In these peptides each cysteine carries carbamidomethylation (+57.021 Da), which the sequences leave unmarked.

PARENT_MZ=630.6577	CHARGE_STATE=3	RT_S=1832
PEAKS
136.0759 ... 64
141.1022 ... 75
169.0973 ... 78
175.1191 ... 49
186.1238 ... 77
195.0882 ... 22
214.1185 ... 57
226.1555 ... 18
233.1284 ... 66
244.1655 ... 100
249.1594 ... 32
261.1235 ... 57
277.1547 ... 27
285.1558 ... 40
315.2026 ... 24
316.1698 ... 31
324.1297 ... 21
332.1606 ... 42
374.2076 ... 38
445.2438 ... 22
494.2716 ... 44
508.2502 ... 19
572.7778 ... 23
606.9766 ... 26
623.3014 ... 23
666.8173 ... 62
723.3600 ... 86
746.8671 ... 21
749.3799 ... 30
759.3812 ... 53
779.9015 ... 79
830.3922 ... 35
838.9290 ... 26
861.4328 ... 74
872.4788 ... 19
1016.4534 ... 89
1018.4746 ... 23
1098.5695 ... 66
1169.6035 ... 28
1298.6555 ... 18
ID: NVALGHEAPELGAHGYVR, 99%
Chemical formula: C83H128N26O25
Calculated monoisotopic mass: 1888.9544 Da
Matched intensity: 31%
Bond coverage: 10 of 17
From protein: Acyl-CoA dehydrogenase (FRAAL3056, Q0RLA5)
Position in protein: 210-227
Taxon: Frankia alni
Observed mass: 1888.951 Da
Order not fixed by the main ion series: N1-V2, G5-H6, P9-E10, L11-A13, G15-V17
Fragment matches: 136.08 = imm Y | 175.12 = y1 | 186.12 = a2 | 214.12 = b2 | 285.16 = b3 | 316.17 = y5 2+ | 324.13 = internal-GHE | 494.27 = y4 | 746.87 = y14 2+ | 838.93 = y16 2+ | 872.48 = y8 | 1098.57 = y10 | 1169.60 = y11 | 1298.66 = y12
Apparently also in the isolation window: APYLLSTKGEAEGEEAPK, 3+, precursor 630.66. Ions: 169.10 = b2 | 244.17 = y2 | 315.20 = y3 | 332.16 = b3 | 445.24 = b4 | 830.39 = y8 | 1016.45 = y10

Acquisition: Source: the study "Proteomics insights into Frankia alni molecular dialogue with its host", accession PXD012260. Taxonomy: Frankia alni ACN14a. Experimental condition: strain: ACN14a. The proteins were cleaved with trypsin. The instrument was Q Exactive.